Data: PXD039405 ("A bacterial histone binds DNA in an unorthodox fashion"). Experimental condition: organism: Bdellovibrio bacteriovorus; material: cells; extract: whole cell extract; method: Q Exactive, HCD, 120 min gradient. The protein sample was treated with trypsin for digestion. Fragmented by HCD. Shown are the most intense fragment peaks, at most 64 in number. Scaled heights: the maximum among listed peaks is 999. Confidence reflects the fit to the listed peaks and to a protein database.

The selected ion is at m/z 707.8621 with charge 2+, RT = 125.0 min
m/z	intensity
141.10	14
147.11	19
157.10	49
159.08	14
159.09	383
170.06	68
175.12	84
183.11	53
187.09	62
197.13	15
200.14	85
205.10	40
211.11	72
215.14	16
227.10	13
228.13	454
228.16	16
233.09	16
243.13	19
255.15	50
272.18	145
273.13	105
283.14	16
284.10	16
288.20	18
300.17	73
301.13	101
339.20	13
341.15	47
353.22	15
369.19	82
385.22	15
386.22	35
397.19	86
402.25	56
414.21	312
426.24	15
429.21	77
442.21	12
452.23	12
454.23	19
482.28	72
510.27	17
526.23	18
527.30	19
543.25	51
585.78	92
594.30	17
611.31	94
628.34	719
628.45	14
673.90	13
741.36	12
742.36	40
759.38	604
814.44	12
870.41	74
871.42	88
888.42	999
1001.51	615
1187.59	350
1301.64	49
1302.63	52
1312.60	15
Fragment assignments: 159.09 (imm(W)), 175.12 (y1), 200.14 (a2), 211.11 (b2-NH3), 215.14 (int. LE-CO), 227.10 (int. PE), 228.13 (b2), 243.13 (int. LE), 272.18 (int. WL-CO), 273.13 (int. NW-CO), 288.20 (y2), 300.17 (int. WL), 301.13 (int. NW), 341.15 (int. PEN), 385.22 (y3-NH3), 386.22 (a3), 397.19 (b3-NH3), 402.25 (y3), 414.21 (b3), 429.21 (int. WLE), 454.23 (int. PENI), 510.27 (b4-NH3), 527.30 (b4), 543.25 (int. NWLE), 585.78 (y9-NH3(2+)), 594.30 (y9(2+)), 611.31 (y5-NH3), 628.34 (y5), 742.36 (y6-NH3), 759.38 (y6), 870.41 (y7-H2O), 888.42 (y7), 1001.51 (y8), 1187.59 (y9), 1301.64 (y10), 1302.63 (y10 iso1)
Assignment: INWLEMPENIR (0.99)
Mods: none | Molecular formula: C63H99N17O18S | Calculated mass: 1413.7075 Da | Mass error: +1.5 ppm | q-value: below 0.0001 | Protein match: ADP-L-glycero-D-manno-heptose-6-epimerase (hldD, A0A1Z3N4J7) | Protein positions: 267-277 | Organism: Bdellovibrio bacteriovorus | Observed mass: 1413.710 Da | Residues whose order the peaks leave open: P7-E8